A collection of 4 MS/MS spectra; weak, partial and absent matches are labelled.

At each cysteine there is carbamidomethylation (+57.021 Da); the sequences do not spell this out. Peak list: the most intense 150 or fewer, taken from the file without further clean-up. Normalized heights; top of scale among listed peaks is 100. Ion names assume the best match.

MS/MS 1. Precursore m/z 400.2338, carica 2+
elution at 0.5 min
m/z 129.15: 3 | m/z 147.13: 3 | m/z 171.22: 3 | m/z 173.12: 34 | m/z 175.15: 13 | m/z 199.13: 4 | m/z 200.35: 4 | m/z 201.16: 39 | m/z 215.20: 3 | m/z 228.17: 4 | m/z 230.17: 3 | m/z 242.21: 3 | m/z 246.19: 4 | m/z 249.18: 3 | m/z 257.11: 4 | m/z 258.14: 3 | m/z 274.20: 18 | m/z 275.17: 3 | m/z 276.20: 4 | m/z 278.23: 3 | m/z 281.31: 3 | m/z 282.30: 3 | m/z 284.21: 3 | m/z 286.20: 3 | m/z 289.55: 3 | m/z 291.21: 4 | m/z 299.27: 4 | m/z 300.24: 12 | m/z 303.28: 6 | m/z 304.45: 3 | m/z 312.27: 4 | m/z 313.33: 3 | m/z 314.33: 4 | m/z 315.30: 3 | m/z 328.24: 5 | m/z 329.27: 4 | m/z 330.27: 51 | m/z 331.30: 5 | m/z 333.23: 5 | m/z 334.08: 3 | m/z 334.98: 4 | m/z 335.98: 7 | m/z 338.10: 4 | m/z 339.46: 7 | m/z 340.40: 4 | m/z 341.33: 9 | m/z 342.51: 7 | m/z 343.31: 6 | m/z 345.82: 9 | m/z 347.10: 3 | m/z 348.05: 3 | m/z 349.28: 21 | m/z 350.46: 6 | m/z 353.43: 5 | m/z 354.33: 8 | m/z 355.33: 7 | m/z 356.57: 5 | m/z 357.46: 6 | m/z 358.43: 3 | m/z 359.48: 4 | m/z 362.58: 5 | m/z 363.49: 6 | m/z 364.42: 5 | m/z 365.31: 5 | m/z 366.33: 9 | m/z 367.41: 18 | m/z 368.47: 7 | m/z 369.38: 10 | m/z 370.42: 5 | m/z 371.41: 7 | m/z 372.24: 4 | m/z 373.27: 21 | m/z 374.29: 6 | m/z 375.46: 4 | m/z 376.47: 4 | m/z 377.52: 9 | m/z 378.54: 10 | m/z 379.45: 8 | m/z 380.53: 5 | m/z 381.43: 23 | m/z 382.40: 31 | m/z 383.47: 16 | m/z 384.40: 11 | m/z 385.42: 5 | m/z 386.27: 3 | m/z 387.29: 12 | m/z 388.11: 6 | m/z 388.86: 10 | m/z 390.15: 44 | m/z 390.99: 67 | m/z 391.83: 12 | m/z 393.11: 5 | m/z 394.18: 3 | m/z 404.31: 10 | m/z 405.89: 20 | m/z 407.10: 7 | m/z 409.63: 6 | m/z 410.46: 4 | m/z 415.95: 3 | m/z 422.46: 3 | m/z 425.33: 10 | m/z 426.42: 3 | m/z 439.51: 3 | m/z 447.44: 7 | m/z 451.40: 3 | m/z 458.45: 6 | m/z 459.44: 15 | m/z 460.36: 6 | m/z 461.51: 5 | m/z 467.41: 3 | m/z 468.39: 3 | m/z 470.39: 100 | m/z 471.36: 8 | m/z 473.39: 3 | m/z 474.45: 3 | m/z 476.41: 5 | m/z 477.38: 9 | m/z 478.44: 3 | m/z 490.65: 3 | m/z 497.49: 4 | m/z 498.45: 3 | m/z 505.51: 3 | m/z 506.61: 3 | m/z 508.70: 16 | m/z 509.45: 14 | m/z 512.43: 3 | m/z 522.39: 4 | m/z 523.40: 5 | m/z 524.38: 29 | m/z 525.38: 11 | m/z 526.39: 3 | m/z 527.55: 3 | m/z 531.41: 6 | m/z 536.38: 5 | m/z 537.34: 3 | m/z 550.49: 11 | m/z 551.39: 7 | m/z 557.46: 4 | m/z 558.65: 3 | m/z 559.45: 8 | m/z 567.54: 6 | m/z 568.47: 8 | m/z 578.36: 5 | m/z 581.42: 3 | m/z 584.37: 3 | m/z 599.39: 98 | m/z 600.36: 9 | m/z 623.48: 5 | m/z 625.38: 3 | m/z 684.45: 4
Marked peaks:
175.15 y1
274.20 y2
373.27 y3
470.39 y4
599.39 y5
300.24 y5++
201.16 b2
330.27 b3
625.38 b6
173.12 a2
390.99 p-H2O++
374.29 y3 13C
471.36 y4 13C
600.36 y5 13C
Sequence: SLEPVVR [0.90]
Molecular formula: C35H62N10O11
Mass error: -8.6 ppm
Backbone bonds with an ion: 5 of 6
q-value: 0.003
Measured neutral mass: 798.453 Da
Residues whose order the peaks leave open: S1-L2

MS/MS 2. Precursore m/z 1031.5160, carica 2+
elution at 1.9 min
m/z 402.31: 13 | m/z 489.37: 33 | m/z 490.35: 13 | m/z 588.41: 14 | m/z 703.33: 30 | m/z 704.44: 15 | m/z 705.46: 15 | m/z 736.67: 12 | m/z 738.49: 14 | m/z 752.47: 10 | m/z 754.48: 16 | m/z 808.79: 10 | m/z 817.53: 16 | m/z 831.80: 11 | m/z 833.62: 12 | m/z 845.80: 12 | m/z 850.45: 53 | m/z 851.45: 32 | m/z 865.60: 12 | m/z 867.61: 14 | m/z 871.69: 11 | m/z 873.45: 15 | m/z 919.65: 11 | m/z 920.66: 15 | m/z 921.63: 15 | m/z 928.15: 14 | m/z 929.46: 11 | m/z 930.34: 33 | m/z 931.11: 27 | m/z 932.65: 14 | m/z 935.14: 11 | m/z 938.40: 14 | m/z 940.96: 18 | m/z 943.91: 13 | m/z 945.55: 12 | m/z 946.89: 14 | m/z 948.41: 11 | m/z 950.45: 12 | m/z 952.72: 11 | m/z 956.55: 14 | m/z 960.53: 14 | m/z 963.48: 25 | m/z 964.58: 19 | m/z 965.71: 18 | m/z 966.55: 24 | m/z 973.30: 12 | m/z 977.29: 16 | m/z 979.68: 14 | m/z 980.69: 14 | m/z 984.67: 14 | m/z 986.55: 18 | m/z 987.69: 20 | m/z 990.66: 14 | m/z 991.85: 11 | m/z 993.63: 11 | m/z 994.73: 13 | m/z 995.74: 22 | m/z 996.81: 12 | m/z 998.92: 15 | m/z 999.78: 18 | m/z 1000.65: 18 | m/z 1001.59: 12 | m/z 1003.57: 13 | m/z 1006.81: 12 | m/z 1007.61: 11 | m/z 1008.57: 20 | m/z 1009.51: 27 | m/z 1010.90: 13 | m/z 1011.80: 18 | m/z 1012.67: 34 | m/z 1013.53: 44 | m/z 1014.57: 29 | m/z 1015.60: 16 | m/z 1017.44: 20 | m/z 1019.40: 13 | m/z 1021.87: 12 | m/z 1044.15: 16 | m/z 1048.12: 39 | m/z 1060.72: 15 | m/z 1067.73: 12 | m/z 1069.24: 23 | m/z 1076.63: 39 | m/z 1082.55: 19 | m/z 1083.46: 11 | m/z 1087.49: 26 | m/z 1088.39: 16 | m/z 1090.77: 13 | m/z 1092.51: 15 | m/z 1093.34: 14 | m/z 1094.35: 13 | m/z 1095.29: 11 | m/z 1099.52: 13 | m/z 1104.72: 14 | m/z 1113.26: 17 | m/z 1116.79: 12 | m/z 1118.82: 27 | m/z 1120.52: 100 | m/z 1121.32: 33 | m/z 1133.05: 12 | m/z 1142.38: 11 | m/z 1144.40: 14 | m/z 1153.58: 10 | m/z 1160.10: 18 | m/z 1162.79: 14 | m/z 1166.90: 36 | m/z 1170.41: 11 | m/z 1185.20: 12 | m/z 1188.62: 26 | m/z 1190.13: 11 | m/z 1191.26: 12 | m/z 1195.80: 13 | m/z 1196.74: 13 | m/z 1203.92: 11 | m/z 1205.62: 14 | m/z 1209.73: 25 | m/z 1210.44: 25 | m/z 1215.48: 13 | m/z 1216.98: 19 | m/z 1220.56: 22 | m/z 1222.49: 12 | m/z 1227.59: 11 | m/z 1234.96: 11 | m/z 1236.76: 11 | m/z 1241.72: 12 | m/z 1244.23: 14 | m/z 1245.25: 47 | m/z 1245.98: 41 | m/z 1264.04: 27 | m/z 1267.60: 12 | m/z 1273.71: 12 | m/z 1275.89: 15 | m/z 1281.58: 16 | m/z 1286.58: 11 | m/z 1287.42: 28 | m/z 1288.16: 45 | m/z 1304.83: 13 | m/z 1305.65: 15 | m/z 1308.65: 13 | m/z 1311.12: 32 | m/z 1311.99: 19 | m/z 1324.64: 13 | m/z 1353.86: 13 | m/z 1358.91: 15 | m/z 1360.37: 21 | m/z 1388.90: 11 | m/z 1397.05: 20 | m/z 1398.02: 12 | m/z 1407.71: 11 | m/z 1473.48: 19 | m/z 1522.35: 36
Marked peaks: none
Sequence: unassigned
Measured neutral mass: 2061.017 Da

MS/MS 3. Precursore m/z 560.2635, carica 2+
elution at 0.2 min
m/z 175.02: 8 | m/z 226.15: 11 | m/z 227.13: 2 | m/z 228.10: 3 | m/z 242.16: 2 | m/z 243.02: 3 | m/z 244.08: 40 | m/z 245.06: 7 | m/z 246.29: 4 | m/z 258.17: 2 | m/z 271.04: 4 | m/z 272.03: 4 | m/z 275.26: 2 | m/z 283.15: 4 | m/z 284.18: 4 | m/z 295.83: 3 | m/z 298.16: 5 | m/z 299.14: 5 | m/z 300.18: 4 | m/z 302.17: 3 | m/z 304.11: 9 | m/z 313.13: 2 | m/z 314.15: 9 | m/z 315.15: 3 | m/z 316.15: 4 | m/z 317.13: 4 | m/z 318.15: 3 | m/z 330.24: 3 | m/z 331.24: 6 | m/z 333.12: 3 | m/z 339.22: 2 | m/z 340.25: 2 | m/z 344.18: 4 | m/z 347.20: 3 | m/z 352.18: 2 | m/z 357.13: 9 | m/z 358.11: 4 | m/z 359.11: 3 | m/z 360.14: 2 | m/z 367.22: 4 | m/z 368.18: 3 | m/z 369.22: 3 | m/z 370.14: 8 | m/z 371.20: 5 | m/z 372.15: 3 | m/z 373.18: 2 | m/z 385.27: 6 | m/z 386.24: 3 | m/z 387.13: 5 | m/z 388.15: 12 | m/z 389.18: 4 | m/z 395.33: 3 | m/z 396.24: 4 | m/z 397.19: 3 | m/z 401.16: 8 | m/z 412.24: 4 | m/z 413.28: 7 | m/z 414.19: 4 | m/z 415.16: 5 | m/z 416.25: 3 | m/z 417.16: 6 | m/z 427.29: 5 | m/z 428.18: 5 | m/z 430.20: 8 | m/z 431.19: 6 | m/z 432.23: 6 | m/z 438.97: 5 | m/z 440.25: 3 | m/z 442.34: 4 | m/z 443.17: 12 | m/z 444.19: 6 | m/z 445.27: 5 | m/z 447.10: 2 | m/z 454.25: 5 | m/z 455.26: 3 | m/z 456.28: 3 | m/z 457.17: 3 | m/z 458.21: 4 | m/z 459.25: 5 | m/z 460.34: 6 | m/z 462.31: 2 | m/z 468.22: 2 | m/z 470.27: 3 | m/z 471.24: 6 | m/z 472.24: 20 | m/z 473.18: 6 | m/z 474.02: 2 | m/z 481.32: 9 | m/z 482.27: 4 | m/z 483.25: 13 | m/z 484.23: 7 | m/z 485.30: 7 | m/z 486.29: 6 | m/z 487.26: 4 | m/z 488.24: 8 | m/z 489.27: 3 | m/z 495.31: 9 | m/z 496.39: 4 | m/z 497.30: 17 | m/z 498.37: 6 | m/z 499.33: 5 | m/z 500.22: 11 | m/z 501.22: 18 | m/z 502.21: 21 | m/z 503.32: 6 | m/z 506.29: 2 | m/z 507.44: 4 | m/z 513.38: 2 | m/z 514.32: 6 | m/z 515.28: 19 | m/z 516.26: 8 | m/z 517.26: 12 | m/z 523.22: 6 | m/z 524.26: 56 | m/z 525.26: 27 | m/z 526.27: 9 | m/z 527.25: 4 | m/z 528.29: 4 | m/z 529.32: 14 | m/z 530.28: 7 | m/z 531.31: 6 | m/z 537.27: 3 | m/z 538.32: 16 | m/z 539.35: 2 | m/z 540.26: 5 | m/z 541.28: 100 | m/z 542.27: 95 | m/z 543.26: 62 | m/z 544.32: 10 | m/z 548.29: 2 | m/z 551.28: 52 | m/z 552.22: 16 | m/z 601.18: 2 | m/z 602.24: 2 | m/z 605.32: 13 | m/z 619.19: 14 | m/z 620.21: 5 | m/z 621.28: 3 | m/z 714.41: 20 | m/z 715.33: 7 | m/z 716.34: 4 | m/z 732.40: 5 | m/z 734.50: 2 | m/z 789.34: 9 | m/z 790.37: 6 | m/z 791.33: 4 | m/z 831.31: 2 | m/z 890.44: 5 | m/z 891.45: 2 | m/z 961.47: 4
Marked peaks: none
Sequence: no peptide assigned
Measured neutral mass: 1118.512 Da

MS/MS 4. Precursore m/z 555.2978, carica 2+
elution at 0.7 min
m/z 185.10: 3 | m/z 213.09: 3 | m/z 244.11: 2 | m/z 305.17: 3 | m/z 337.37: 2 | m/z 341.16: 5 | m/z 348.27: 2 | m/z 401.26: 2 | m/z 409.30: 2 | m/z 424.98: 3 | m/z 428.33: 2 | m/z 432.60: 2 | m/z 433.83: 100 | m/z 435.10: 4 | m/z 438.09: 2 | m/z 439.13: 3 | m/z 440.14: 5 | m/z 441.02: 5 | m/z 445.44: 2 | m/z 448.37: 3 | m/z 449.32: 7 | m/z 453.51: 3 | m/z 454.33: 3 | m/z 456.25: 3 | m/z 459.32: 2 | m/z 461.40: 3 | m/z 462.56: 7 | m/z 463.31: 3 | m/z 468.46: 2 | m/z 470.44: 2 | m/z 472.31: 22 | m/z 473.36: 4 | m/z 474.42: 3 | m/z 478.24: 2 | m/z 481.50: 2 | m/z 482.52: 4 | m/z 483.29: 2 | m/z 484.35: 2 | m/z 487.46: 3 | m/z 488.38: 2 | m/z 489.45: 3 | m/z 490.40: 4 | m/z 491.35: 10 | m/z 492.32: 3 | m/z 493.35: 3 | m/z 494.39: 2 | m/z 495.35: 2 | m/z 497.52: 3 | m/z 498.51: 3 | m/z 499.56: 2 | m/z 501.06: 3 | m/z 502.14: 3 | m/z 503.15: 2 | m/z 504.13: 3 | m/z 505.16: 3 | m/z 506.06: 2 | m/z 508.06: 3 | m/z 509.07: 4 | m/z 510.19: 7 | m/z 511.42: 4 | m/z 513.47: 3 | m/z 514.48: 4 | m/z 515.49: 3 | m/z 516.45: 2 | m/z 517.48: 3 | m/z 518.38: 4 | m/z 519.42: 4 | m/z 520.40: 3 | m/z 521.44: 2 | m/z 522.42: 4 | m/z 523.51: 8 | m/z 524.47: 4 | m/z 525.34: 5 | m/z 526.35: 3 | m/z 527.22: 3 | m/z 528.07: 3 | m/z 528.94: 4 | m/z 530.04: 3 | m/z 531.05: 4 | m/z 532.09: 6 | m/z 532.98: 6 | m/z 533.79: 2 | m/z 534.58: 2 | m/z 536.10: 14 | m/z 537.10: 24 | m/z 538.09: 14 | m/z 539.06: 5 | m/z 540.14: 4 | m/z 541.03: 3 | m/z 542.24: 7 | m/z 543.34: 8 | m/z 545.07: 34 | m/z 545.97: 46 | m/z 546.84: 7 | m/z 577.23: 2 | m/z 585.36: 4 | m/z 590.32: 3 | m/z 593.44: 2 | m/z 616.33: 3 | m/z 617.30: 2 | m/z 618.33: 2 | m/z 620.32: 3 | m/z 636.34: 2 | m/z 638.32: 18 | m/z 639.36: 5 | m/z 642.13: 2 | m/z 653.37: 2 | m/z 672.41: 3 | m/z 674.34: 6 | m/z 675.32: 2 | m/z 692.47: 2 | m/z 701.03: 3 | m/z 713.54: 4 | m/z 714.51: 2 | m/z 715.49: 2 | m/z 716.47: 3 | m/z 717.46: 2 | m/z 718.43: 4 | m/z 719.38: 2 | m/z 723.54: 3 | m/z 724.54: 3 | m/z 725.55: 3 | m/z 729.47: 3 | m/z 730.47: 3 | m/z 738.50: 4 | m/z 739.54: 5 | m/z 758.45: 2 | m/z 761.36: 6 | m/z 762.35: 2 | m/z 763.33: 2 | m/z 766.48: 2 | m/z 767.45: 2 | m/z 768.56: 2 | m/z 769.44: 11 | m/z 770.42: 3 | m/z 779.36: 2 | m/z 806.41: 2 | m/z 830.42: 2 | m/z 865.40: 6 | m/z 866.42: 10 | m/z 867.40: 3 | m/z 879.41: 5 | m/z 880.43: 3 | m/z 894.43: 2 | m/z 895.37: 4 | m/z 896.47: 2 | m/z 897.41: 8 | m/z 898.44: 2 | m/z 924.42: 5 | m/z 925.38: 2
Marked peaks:
472.31 y4
585.36 y5
672.41 y6
769.44 y7
866.42 y8
433.83 y8++
491.35 y9++
341.16 b4
638.32 b7
545.97 p-H2O++
473.36 y4 13C
639.36 b7 13C
770.42 y7 13C
867.40 y8 13C
Sequence: AGDPPSIPLSR [0.95]
Molecular formula: C48H80N14O16
Mass error: -6.0 ppm
Backbone bonds with an ion: 6 of 10
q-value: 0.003
Measured neutral mass: 1108.581 Da
Residues whose order the peaks leave open: A1-G2, P8-R11

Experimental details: The digesting enzyme was trypsin. Instrument | LTQ Orbitrap Velos. Fragment masses are of low resolution, good to about 0.5 m/z.